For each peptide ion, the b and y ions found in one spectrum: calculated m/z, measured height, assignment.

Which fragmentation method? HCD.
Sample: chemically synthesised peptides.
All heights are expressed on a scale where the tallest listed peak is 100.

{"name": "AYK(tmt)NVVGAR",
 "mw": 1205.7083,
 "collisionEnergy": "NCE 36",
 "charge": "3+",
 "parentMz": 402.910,
 "peak_mz": [175.119, 235.108, 246.156, 303.178, 402.246, 403.242, 486.811, 501.314, 592.366, 615.357, 706.409],
 "intensity": [89, 8, 5, 38, 100, 50, 12, 14, 30, 13, 17],
 "assignment": ["y1+", "b2+", "y2+", "y3+", "y4+", "b5++", "y7++", "y5+", "b3+", "y6+", "b4+"]}

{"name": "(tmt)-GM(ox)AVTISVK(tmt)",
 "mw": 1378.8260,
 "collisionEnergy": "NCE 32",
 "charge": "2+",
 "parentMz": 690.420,
 "peak_mz": [287.192, 376.276, 434.227, 475.344, 505.264, 562.376, 604.333, 675.460, 705.380, 776.508, 818.464, 875.576, 905.496, 946.613, 1004.565, 1093.649],
 "intensity": [21, 100, 15, 39, 26, 84, 37, 48, 21, 86, 19, 36, 17, 33, 14, 4],
 "assignment": ["b1+", "y1+", "b2+", "y2+", "b3+", "y3+", "b4+", "y4+", "b5+", "y5+", "b6+", "y6+", "b7+", "y7+", "b8+", "y8+"]}

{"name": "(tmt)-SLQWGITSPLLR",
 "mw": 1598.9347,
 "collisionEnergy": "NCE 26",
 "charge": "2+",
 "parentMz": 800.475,
 "peak_mz": [175.119, 288.203, 317.202, 430.286, 498.340, 558.345, 585.372, 686.420, 744.424, 856.525, 914.530, 1015.577, 1042.604, 1102.609, 1170.663, 1283.747, 1312.746, 1425.830],
 "intensity": [100, 6, 52, 61, 22, 97, 20, 34, 60, 75, 37, 25, 56, 33, 35, 21, 15, 30],
 "assignment": ["y1+", "y2+", "b1+", "b2+", "y4+", "b3+", "y5+", "y6+", "b4+", "y8+", "b6+", "b7+", "y9+", "b8+", "y10+", "y11+", "b10+", "b11+"]}

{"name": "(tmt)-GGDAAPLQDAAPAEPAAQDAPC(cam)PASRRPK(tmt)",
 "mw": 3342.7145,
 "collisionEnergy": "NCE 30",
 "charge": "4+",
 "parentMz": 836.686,
 "peak_mz": [456.929, 459.240, 530.277, 601.314, 617.667, 660.681, 684.890, 716.711, 740.390, 764.069, 802.411, 811.451, 841.952, 845.097, 877.470, 915.143, 925.996, 939.510, 990.518, 1026.036, 1054.537, 1074.563, 1110.081, 1125.574, 1145.600, 1196.611, 1203.113, 1267.143, 1368.773, 1493.743],
 "intensity": [3, 3, 5, 74, 7, 1, 13, 38, 7, 3, 1, 16, 2, 2, 1, 3, 27, 3, 5, 6, 4, 100, 18, 6, 8, 19, 14, 5, 2, 1],
 "assignment": ["y10+++", "b3+", "b4+", "b5+", "y15+++", "y16+++", "y10++", "y18+++", "y19+++", "y20+++", "y21+++", "b7+", "y13++", "y22+++", "y14++", "y24+++", "y15++", "b8+", "y16++", "y17++", "b9+", "y18++", "y19++", "b10+", "y20++", "b11+", "y21++", "y22++", "y10+", "b14+"]}

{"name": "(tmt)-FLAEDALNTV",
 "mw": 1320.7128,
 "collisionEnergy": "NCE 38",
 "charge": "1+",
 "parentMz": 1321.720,
 "peak_mz": [377.239, 490.323, 561.360, 690.402, 805.429, 876.466, 989.551, 1103.593],
 "intensity": [69, 50, 31, 20, 100, 30, 8, 5],
 "assignment": ["b1+", "b2+", "b3+", "b4+", "b5+", "b6+", "b7+", "b8+"]}

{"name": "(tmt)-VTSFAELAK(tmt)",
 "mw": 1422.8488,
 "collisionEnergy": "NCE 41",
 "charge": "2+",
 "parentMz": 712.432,
 "peak_mz": [329.239, 376.276, 430.286, 447.313, 517.318, 560.397, 664.387, 689.440, 735.424, 760.477, 864.466, 907.545, 977.551, 994.577, 1048.588, 1095.625],
 "intensity": [99, 88, 51, 67, 62, 50, 60, 35, 60, 33, 100, 16, 32, 18, 18, 28],
 "assignment": ["b1+", "y1+", "b2+", "y2+", "b3+", "y3+", "b4+", "y4+", "b5+", "y5+", "b6+", "y6+", "b7+", "y7+", "b8+", "y8+"]}

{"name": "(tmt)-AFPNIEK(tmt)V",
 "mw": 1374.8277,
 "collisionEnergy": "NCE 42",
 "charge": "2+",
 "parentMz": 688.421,
 "peak_mz": [118.086, 301.207, 448.276, 464.787, 475.344, 545.328, 604.387, 629.882, 659.371, 717.471, 772.456, 831.514, 901.498, 928.567, 1075.635],
 "intensity": [1, 100, 55, 2, 29, 2, 21, 2, 18, 8, 10, 8, 8, 35, 7],
 "assignment": ["y1+", "b1+", "b2+", "y6++", "y2+", "b3+", "y3+", "b7++", "b4+", "y4+", "b5+", "y5+", "b6+", "y6+", "y7+"]}

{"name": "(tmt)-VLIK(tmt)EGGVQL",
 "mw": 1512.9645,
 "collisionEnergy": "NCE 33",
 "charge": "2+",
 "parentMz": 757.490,
 "peak_mz": [260.160, 329.239, 442.323, 521.357, 549.868, 555.407, 578.379, 627.913, 691.942, 959.572, 1041.707, 1072.656, 1098.729, 1155.750, 1185.740, 1254.819],
 "intensity": [10, 39, 26, 31, 10, 17, 31, 66, 100, 17, 3, 14, 3, 6, 23, 7],
 "assignment": ["y2+", "b1+", "b2+", "b5++", "b6++", "b3+", "b7++", "b8++", "b9++", "y7+", "b5+", "y8+", "b6+", "b7+", "y9+", "b8+"]}

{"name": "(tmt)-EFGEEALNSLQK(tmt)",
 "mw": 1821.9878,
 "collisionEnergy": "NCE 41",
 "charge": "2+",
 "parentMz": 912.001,
 "peak_mz": [359.213, 376.276, 504.334, 506.281, 563.303, 617.418, 692.345, 704.450, 818.493, 821.388, 892.425, 931.577, 1002.615, 1005.509, 1119.552, 1131.657, 1206.584, 1260.700, 1317.721, 1319.668, 1447.727, 1464.790],
 "intensity": [100, 60, 40, 31, 29, 18, 59, 20, 19, 91, 68, 8, 7, 23, 19, 3, 8, 1, 2, 2, 2, 2],
 "assignment": ["b1+", "y1+", "y2+", "b2+", "b3+", "y3+", "b4+", "y4+", "y5+", "b5+", "b6+", "y6+", "y7+", "b7+", "b8+", "y8+", "b9+", "y9+", "y10+", "b10+", "b11+", "y11+"]}

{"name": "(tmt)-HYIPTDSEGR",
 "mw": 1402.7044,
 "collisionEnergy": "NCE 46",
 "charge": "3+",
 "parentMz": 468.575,
 "peak_mz": [175.119, 181.095, 184.118, 232.140, 361.183, 367.229, 448.215, 530.292, 563.242, 643.377, 664.290, 761.342],
 "intensity": [20, 2, 5, 22, 2, 100, 28, 25, 9, 2, 12, 8],
 "assignment": ["y1+", "y3++", "b1++", "y2+", "y3+", "b1+", "y4+", "b2+", "y5+", "b3+", "y6+", "y7+"]}